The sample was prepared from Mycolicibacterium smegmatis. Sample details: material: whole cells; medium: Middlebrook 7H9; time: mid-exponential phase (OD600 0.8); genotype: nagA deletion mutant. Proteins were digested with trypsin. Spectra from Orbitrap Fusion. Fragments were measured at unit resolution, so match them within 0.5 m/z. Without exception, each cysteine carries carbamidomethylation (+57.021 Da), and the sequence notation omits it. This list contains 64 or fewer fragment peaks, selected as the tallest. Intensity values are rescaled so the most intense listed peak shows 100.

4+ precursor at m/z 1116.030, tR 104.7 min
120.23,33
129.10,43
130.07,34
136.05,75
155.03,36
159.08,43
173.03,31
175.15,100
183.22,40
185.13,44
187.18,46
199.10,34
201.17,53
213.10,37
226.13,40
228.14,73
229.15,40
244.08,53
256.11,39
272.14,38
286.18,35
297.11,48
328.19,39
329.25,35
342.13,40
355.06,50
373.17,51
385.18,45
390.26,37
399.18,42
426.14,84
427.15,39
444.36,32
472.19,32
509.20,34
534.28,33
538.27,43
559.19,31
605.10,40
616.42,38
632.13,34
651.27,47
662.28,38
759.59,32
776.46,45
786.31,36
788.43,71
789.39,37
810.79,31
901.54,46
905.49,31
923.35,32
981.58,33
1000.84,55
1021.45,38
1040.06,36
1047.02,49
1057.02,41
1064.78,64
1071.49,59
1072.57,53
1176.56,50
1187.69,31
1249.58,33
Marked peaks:
y1+ +R 175.15
y4+ +LYS 538.27
y5+ +L 651.27
y6+ +H 788.43
y7+ +L 901.54
y9+ +AV 1071.49
b2+ +EN 244.08
b3+ +E 373.17
immonium Y 136.05
immonium W 159.08
y6+ M+1 789.39
Peptide call: ENEAYWMGPRPDEHGPEDPGGVDLYVGGVEHAVLHLLYSR 90%
Formula: C199H290N54O62S; Explained intensity: 22%; Cleavages seen: 8 of 39; Source protein: Leucine--tRNA ligase (leuS, A0R7H5); Species: Mycolicibacterium smegmatis; Precursor neutral mass: 4460.091 Da